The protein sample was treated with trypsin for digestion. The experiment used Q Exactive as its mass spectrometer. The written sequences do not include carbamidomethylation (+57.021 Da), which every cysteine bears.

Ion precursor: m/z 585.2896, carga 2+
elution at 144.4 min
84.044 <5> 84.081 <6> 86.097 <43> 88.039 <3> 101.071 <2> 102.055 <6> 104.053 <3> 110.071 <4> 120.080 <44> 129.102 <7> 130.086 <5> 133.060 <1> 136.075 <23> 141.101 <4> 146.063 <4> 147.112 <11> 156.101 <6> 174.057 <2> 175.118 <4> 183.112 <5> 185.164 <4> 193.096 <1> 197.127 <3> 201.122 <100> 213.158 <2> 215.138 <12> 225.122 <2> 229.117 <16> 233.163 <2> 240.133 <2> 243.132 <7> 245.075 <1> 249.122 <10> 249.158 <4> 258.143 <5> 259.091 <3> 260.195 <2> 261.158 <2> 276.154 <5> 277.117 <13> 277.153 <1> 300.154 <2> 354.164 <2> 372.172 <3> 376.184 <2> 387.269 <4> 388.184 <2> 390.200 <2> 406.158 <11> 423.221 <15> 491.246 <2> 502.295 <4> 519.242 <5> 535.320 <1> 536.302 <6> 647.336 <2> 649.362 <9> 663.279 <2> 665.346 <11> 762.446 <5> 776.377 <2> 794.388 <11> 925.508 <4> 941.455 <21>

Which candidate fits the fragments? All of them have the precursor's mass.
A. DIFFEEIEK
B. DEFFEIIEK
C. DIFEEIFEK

Best fit: C
Tally of matched b and y ions: 7 for A, 4 for B and 9 for C.

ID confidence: very strong, 99%
Fragment matches: y1 = 147.112, y2 = 276.154, y3 = 423.221, y4 = 536.302, y5 = 665.346, y6 = 794.388, y7 = 941.455, b2 = 229.117, b3 = 376.184, y1-18 = 129.102, y1-17 = 130.086, y2-18 = 258.143, y5-18 = 647.336, y6-18 = 776.377, a1 = 88.039, a2 = 201.122, int(EI-28) = 215.138, int(EI-18) = 225.122, int(IF-28) = 233.163, int(EI) = 243.132, int(FE-28) = 249.122, int(EE) = 259.091, int(IF) = 261.158, int(FE) = 277.117, int(EEI-18) = 354.164, int(EEI) = 372.172, int(IFE) = 390.200, int(FEE) = 406.158, int(IFEE) = 519.242, imm. E-18 = 84.044, imm. K-17 = 84.081, imm. L/I = 86.097, imm. E = 102.055, imm. F = 120.080